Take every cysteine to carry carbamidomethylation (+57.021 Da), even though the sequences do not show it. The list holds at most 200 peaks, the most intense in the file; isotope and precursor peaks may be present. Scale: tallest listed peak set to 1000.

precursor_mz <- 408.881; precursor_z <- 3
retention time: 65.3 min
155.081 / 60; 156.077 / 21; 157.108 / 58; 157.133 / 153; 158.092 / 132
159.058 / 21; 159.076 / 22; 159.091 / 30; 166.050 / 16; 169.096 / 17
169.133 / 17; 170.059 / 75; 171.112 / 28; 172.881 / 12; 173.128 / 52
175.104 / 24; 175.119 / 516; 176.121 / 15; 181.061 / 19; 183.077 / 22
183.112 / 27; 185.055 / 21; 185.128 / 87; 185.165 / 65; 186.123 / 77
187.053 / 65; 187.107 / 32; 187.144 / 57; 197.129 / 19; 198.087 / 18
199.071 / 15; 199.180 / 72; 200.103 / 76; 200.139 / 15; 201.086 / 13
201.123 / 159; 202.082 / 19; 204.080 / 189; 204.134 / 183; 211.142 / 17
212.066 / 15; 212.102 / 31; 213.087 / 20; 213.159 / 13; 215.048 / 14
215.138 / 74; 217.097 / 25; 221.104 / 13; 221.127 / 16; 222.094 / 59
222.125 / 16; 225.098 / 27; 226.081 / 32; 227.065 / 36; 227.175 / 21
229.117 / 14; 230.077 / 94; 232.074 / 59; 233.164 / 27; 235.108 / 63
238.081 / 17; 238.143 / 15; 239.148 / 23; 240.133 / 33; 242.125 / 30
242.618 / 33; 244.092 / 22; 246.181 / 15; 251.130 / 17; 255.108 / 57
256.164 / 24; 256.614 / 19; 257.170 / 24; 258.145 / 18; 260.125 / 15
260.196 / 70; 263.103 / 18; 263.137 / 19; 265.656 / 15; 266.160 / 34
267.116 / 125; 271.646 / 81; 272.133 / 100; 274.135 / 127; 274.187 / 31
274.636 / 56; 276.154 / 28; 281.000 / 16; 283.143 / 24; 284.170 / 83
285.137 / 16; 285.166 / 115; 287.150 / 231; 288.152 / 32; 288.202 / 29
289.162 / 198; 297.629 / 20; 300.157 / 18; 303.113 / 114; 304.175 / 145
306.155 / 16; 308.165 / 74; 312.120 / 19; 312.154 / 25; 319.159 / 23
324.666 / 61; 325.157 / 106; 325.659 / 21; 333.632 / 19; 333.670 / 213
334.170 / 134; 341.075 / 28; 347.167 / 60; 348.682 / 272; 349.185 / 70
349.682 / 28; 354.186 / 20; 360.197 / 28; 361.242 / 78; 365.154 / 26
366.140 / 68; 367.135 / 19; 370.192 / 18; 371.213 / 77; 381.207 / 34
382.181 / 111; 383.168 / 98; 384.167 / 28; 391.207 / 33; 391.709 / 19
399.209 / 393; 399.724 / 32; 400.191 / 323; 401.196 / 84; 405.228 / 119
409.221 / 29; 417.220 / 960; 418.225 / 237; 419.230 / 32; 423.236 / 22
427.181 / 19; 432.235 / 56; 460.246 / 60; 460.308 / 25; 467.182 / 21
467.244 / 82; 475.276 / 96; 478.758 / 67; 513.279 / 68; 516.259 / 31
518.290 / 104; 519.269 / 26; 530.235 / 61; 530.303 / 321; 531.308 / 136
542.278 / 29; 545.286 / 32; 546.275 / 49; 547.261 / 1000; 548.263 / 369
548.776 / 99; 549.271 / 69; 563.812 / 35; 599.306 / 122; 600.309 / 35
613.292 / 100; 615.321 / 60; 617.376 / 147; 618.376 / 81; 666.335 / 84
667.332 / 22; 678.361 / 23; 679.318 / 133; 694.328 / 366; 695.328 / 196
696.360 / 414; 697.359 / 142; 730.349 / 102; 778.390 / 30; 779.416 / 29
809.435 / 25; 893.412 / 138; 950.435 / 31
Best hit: CAAILPGHMVR
Estimated confidence: 95%
Alternatives: none
Calculated monoisotopic mass: 1223.6267 Da
Matched intensity: 17%
Cleavages seen: 9 of 10
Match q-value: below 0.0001
Protein: Glycosyl transferase, WecB/TagA/CpsF family (SPO0851, Q5LV51)
Species: Ruegeria pomeroyi
Precursor neutral mass: 1223.621 Da
Order taken from the database: C1-A2
Identified fragments:
157.108: y1-H2O
158.092: y1-NH3
175.119: y1
176.121: y1 iso1
204.080: a2
232.074: b2
263.137: y4-NH3²⁺
271.646: y4²⁺
274.187: y2
300.157: y5²⁺
303.113: b3
348.682: y6²⁺
349.185: y6²⁺ iso1
405.228: y3
542.278: y4
599.306: y5
600.309: y5 iso1
696.360: y6
697.359: y6 iso1
809.435: y7
Looks chimeric with: FRQDFLQNR/3 at m/z 408.55, with y2 289.162, b2 304.175, y3 417.220, b3 432.235, y4 530.303, b4 547.261, b5 694.328

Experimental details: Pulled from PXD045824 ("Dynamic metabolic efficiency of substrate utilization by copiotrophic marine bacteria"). Species in the dataset: Alteromonas macleodii and Ruegeria pomeroyi DSS-3. Recorded for this sample: strain: DSS-3; material: cells; medium: acetate. Proteolysis was carried out with trypsin. Instrument: Orbitrap Fusion.